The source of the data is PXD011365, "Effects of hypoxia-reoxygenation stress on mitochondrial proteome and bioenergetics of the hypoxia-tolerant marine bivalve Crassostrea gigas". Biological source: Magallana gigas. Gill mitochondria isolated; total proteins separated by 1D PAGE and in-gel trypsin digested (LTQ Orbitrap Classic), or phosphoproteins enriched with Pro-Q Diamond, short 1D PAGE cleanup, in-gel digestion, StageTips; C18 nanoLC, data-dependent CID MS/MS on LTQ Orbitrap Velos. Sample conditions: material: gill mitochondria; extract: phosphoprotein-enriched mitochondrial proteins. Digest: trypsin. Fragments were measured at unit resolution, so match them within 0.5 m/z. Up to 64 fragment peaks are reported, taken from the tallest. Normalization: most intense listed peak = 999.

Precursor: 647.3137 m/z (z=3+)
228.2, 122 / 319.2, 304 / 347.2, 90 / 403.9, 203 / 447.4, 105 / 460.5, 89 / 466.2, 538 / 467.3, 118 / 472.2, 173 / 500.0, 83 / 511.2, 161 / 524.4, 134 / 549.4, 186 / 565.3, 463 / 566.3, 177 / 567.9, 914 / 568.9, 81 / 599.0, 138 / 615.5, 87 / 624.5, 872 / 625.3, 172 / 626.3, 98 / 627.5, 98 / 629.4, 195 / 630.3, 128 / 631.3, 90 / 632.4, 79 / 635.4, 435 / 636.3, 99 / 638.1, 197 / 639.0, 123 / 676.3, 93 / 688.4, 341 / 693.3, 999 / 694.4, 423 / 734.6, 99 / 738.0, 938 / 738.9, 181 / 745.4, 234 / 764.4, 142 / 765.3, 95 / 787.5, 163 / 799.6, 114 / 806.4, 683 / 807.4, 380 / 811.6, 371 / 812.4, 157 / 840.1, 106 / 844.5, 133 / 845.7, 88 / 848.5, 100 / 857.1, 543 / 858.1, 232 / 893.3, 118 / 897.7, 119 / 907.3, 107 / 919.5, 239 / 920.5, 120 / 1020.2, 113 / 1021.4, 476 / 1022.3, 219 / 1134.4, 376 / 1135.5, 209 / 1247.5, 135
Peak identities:
* 228.2 = b2+
* 319.2 = y3+
* 347.2 = y6++
* 403.9 = y7++
* 460.5 = y8++
* 466.2 = y4+
* 467.3 = y4+ 13C
* 472.2 = b4+
* 511.2 = b8++
* 524.4 = y9++
* 565.3 = y5+
* 566.3 = y5+ 13C
* 567.9 = b9++
* 615.5 = b10-H2O++
* 624.5 = b10++
* 635.4 = b5+
* 636.3 = b5+ 13C
* 676.3 = y6-NH3+
* 688.4 = b11++
* 693.3 = y6+
* 694.4 = y6+ 13C
* 738.0 = b12++
* 764.4 = b6+
* 799.6 = y13++
* 806.4 = y7+
* 807.4 = y7+ 13C
* 811.6 = b13++
* 840.1 = b14++
* 857.1 = y14++
* 893.3 = b7+
* 897.7 = b15++
* 919.5 = y8+
* 920.5 = y8+ 13C
* 1021.4 = b8+
* 1022.3 = b8+ 13C
* 1134.4 = b9+
* 1135.5 = b9+ 13C
* 1247.5 = b10+
Proposed peptides:
  NIDEYEEQLIQVFGDK	0.99
Modified residues: none
Molecular formula: C86H130N20O31
Monoisotopic mass: 1938.9211 Da
Bond coverage: 14 of 15
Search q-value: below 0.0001
Order not fixed by the main ion series: N1-I2